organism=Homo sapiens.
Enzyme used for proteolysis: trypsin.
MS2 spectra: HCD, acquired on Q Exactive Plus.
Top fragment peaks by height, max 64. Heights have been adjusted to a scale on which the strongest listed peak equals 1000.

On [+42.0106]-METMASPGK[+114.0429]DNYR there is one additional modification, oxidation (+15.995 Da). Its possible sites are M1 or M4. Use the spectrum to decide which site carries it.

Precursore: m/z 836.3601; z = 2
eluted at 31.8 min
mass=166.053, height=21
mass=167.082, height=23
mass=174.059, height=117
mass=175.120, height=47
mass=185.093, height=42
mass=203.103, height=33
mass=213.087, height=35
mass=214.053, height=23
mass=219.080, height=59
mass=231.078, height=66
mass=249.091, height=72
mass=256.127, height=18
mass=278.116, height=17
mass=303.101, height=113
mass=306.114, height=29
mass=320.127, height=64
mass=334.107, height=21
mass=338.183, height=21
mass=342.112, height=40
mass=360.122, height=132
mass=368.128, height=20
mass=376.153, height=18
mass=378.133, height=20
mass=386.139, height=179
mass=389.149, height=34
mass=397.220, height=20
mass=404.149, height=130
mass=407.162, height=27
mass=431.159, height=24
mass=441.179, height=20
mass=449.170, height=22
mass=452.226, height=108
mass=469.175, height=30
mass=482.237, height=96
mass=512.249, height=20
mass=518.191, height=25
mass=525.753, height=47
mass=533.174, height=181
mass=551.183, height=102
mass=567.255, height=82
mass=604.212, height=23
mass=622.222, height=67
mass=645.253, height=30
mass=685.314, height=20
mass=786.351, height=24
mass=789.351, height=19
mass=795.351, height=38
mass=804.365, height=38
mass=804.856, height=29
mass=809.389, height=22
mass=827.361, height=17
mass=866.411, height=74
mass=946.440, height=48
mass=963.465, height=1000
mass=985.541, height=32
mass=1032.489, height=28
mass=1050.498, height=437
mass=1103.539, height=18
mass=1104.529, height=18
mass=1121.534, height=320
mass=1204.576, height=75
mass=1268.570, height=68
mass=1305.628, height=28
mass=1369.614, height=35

Putting the modification on M4 matches b1 at 174.059, b2 at 303.101 and b3 at 404.149; putting it on M1 does not. The residue carrying it is M4: [+42.0106]-METM[+15.9949]ASPGK[+114.0429]DNYR.

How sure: 99%
Fragment assignments:
y1 175.120
y2 338.183
y3 452.226
y4 567.255
y5 809.389
y6 866.411
y7 963.465
y7^2 482.237
y8 1050.498
y8^2 525.753
y9 1121.534
y10 1268.570
y11 1369.614
y11^2 685.314
b1 174.059
b2 303.101
b3 404.149
b4 551.183
b5 622.222
y7-NH3 946.440
y8-H2O 1032.489
y10-CH4SO 1204.576
y11-CH4SO 1305.628
b3-H2O 386.139
b4-H2O 533.174
b5-H2O 604.212
b6-CH4SO 645.253
a3 376.153
precursor-CH4SO^2 804.365
precursor-H2O^2 827.361
int(SP-H2O) 167.082
int(SP) 185.093
int(M[+15.9949]A) 219.080
int(TM[+15.9949]-H2O) 231.078
int(TM[+15.9949]) 249.091
int(ASP) 256.127
int(NY) 278.116
int(M[+15.9949]AS) 306.114
int(TM[+15.9949]A) 320.127
int(ETM[+15.9949]-H2O) 360.122
int(ETM[+15.9949]) 378.133
int(PGK[+114.0429]) 397.220
int(TM[+15.9949]AS) 407.162
int(ETM[+15.9949]A) 449.170
int(PGK[+114.0429]D) 512.249
int(PGK[+114.0429]DNY) 789.351